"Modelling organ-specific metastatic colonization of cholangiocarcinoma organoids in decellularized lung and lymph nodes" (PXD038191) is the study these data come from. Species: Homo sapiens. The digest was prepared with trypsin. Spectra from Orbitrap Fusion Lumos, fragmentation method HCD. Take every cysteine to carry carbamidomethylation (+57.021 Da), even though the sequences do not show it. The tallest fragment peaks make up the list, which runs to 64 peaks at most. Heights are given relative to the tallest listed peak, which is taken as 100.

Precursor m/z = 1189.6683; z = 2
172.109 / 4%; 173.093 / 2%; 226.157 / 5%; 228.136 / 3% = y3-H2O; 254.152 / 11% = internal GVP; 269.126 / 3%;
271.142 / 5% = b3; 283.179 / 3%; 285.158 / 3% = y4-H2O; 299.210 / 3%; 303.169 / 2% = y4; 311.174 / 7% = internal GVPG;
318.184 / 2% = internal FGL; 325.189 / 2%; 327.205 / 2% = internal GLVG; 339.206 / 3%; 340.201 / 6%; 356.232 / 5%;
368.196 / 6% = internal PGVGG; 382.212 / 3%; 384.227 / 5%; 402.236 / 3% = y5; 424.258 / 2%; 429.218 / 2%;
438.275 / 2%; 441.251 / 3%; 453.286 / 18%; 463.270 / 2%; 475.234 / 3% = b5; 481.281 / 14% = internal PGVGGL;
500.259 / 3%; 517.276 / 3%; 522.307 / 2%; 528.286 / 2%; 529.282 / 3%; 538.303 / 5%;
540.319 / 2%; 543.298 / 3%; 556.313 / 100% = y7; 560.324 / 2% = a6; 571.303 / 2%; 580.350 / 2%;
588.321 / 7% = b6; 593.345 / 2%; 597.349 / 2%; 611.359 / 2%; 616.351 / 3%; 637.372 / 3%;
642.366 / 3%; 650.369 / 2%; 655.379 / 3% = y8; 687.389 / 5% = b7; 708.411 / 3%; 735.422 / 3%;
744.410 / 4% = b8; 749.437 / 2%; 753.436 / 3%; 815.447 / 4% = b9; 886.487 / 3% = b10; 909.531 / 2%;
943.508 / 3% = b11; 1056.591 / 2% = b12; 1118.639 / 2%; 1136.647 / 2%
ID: AAQFGLVGAAGLGGLGVGGLGVPGVGGLG
Reliability: 90%
PTMs: none; Molecular formula: C107H176N30O31; Theoretical neutral mass: 2377.3118 Da; Share of listed intensity explained: 59%; Cleavages seen: 13 of 28; Organism: Homo sapiens; Stretches of unproven order: A1-Q3, F4-G5, G13-G21, P23-G24, G26-G29